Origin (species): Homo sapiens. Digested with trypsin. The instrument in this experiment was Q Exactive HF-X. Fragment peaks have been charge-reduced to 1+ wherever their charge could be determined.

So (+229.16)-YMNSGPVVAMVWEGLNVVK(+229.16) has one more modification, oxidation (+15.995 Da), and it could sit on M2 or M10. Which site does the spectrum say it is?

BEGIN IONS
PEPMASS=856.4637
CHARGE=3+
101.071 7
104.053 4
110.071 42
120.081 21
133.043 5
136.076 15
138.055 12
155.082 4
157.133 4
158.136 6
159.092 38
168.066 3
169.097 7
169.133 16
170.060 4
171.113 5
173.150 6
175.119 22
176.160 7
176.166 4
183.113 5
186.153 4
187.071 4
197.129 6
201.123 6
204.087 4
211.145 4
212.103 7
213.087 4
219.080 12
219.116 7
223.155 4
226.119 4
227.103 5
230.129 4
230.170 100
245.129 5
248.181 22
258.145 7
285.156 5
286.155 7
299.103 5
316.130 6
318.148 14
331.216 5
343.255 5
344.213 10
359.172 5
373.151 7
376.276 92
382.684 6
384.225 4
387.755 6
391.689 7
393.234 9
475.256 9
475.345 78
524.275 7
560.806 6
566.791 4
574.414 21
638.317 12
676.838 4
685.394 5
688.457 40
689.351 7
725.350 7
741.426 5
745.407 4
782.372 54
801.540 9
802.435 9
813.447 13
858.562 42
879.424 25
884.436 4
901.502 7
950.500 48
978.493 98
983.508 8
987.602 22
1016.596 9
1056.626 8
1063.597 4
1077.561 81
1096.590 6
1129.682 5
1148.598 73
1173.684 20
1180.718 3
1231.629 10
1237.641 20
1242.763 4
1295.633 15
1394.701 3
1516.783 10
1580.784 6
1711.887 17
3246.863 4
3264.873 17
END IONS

The modified residue is M10: (+229.16)-YMNSGPVVAM(+15.99)VWEGLNVVK(+229.16). The ions b7 at 978.493, b8 at 1077.561 and b9 at 1148.598 fit M10 and not M2.

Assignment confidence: 0.99
Fragment matches: cleaved tag at 230.17; b7 at 978.49; y1 at 376.28; b8 at 1077.56; y2 at 475.35; b9 at 1148.60; b5 at 782.37; a7 at 950.50; y6 at 858.56; y4 at 688.46; Imm-W at 159.09; b6 at 879.42; y7 at 987.60; y3 at 574.41; y8 at 1173.68; internal-PV-CO at 169.13; Imm-Y at 136.08; b10 at 1295.63; internal-VAM(+15.99) at 318.15; b3 at 638.32; internal-AM(+15.99) at 219.08; b12-CH4SO at 1516.78; b10-CH4SO at 1231.63; b1 at 393.23; y5 at 801.54; b4 at 725.35; internal-WEG at 373.15; b2 at 524.28; internal-VW at 286.16; internal-WE at 316.13; internal-PV at 197.13; b12 at 1580.78; internal-GLN at 285.16; internal-VA at 171.11; internal-GLNV at 384.23; Imm-M at 104.05; internal-EG at 187.07; internal-GP at 155.08; b11 at 1394.70